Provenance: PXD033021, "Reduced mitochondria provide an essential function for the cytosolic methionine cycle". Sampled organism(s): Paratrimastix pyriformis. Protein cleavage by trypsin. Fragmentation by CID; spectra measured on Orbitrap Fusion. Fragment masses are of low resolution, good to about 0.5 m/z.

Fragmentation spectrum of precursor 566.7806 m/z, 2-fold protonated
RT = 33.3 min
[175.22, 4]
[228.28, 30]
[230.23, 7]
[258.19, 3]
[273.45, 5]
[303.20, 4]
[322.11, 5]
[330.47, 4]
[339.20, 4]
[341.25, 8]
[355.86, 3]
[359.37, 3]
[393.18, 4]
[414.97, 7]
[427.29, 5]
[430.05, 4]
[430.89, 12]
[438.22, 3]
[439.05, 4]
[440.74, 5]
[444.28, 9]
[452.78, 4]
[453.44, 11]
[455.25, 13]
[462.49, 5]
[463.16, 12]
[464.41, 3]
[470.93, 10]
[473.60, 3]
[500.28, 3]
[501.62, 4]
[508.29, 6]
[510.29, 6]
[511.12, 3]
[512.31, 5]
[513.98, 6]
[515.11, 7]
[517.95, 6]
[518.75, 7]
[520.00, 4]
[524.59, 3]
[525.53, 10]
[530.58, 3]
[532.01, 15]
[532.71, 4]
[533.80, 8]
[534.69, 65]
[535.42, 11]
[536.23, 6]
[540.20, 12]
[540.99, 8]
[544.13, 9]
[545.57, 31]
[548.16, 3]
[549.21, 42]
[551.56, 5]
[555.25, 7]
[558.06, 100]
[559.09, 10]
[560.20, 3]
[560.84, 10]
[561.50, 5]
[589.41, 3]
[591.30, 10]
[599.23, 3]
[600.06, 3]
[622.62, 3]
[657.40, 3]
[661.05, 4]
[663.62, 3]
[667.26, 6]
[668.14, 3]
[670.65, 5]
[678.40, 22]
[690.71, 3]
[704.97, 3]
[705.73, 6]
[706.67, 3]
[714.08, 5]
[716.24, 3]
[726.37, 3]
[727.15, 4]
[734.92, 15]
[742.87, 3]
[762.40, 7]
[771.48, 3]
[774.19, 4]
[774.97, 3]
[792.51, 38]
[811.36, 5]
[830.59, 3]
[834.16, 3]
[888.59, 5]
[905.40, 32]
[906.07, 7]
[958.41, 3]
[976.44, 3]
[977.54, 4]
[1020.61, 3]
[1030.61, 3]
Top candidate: INLNSQC[Carbamidomethyl]QR (prob. 0.99)
Modified residues: carbamidomethylation on C7
Molecular formula: C44H77N17O16S
Calculated mass: 1131.5455 Da
Intensity explained: 34%
Precursor neutral mass: 1131.547 Da
Ion assignments: 558.06 -> p-18^2+; 792.51 -> y6; 905.40 -> y7; 228.28 -> b2; 678.40 -> y5; 455.25 -> b4; 463.16 -> y3; 453.44 -> y7^2+; 591.30 -> y4; 444.28 -> y7-18^2+; 341.25 -> b3; 175.22 -> y1; 303.20 -> y2; 958.41 -> b8; 438.22 -> b4-17